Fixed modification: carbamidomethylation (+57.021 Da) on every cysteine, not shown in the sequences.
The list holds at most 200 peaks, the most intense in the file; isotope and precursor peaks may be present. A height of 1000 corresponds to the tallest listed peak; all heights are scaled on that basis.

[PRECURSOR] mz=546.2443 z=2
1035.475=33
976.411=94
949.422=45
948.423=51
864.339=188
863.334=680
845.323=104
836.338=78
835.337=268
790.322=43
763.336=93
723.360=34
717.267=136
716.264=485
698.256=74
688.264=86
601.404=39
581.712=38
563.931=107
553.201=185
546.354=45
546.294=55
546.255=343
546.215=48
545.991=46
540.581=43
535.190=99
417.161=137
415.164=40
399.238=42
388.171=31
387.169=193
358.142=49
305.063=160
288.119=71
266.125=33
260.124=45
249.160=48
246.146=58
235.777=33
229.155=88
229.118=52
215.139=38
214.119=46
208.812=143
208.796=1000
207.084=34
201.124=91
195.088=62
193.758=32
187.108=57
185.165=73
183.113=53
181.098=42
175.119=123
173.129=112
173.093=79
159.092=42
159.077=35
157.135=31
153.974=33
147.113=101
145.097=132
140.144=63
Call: HGAGDDYFIP
Conf.: firm
Elemental formula: C50H66N12O16; Monoisotopic mass: 1090.4720 Da; Precursor error: +1.9 ppm; Explained intensity: 38%; Bonds covered: 6 of 9; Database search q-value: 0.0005; Termini: one end was not made by the enzyme
Peaks accounted for:
863.33  b(8)
716.26  b(7)
835.34  a(8)
864.34  b(8) iso1
553.20  b(6)
717.27  b(7) iso1
845.32  b(8)-H2O
535.19  b(6)-H2O
976.41  b(9)
229.16  y(2)
836.34  a(8) iso1
698.26  b(7)-H2O
195.09  b(2)
948.42  a(9)
949.42  a(9) iso1
266.13  b(3)

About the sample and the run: Organism of origin: Mus musculus. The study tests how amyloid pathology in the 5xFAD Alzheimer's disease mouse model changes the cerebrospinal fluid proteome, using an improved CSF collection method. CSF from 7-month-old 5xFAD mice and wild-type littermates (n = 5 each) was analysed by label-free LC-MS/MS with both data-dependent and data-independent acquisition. Conditions of this sample: material: cerebrospinal fluid. Digestion of the proteins employed trypsin. The peptide ions were fragmented by HCD; the mass spectrometer was Q Exactive HF.